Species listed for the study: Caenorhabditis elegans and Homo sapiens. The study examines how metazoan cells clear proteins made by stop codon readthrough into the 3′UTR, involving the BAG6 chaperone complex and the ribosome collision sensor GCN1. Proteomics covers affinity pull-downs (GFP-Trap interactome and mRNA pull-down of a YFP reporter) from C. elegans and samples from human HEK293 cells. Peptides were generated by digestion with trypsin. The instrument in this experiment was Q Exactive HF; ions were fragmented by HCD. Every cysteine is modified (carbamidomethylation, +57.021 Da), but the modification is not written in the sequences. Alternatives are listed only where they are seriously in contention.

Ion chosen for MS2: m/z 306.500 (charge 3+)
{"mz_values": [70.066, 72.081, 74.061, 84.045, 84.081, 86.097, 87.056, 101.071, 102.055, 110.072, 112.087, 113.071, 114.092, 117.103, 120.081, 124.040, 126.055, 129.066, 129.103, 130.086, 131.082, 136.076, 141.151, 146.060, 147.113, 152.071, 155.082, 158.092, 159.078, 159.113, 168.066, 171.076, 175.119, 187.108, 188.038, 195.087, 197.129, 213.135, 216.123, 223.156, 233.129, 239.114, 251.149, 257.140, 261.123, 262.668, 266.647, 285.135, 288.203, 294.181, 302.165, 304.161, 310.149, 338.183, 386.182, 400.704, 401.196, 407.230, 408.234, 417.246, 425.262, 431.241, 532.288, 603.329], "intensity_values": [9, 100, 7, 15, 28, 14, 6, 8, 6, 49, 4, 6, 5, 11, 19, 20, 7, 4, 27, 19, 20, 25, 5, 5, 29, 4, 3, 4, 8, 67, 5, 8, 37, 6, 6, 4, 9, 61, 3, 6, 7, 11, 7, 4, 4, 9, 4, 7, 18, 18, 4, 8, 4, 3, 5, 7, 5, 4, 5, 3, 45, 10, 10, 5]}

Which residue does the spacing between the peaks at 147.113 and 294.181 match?
The peaks are 147.068 apart, matching phenylalanine (F) with residue mass 147.068.

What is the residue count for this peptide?
The peptide is 8 residues long.

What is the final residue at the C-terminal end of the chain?
It is lysine (K).

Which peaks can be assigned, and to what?
147.113: y1 +K; 74.061: y1 2+; 294.181: y2 +F; 431.241: y3 +H; 216.123: y3 2+; 532.288: y4 +T; 266.647: y4 2+; 603.329: y5 +A; 302.165: y5 2+; 129.103: y1-H2O; 130.086: y1-NH3; 400.704: y7-H2O 2+; 401.196: y7-NH3 2+; 310.149: int. ATH; 386.182: int. THF; 72.081: imm V; 84.045: imm Q-NH3; 84.081: imm K-NH3; 101.071: imm Q; 110.072: imm H; 120.081: imm F

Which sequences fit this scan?
VQSATHFK - probable